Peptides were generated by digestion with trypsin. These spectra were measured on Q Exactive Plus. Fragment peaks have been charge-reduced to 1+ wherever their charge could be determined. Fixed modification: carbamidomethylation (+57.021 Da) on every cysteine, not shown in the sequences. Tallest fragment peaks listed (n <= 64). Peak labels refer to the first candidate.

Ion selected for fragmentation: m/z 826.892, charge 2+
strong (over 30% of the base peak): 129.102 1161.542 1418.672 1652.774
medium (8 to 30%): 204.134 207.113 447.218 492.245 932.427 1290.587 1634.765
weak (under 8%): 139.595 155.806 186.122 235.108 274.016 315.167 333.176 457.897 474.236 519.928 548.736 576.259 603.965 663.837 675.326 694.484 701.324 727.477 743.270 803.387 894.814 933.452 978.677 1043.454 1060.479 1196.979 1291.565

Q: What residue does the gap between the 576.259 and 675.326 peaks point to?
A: The peaks are 99.067 apart, matching valine (V) with residue mass 99.068.

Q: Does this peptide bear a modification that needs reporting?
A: No, there is none to report.

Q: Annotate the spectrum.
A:
129.10 → y1-H2O
186.12 → y2-H2O
204.13 → y2
207.11 → a2
235.11 → b2
315.17 → y3-H2O
333.18 → y3
447.22 → y4
474.24 → b4-H2O
492.25 → b4
576.26 → y5
675.33 → y6
701.32 → y12-NH3^2
803.39 → y7
932.43 → y8
1043.45 → y9-NH3
1060.48 → y9
1161.54 → y10
1290.59 → y11
1418.67 → y12
1652.77 → precursor

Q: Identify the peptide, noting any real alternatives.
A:
1. SFKETQEQVENEGK (prob. 99%)

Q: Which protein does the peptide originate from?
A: Carboxyl-terminal processing protease (SAMN05444388_101511, A0A1M5GQG6), residues 635 to 648.

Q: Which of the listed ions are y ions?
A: y2, y3, y4, y5, y6, y7, y8, y9, y10, y11 and y12.

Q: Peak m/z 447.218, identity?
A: m/z 447.218 is labelled y4, which refers to the last 4 residues (NEGK), charge 1+.

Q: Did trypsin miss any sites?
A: The missed-cleavage count is 1, with no cut after K3.